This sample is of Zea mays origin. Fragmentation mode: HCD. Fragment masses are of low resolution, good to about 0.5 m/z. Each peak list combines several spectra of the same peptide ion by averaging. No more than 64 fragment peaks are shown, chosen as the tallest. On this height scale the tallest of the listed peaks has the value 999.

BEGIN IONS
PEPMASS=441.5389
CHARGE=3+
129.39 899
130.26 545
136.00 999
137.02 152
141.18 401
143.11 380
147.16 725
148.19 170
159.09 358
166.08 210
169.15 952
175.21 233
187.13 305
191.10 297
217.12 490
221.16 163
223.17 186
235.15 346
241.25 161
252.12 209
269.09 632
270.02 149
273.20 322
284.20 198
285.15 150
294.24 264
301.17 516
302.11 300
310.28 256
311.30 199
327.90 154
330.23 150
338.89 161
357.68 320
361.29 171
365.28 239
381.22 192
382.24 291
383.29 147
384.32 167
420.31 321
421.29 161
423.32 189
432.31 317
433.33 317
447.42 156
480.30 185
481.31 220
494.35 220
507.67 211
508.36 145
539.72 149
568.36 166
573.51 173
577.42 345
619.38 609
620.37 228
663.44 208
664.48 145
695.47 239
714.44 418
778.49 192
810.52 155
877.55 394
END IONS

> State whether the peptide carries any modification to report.
Yes. What should be reported: oxidation on M6.

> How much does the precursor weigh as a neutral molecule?
Neutral mass = 3 × (m/z − 1.00728) = 1321.595 Da.

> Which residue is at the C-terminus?
K = lysine.

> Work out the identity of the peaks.
147.16: y1, 294.24: y2, 365.28: y3, 494.35: y4, 778.49: y6, 539.72: y8^2, 382.24: b3, 273.20: b4^2, 217.12: a2, 136.00: imm(Y)

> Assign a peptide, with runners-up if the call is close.
IMHYHM(ox)EAFK
Confidence in the match: 0.99

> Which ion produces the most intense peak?
The ion imm(Y) accounts for m/z 136.00: the immonium ion of tyrosine.

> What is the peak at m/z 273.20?
Peak at m/z 273.20, assigned b4^2: the first 4 residues (IMHY), charge 2+.

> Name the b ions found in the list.
b3 and b4.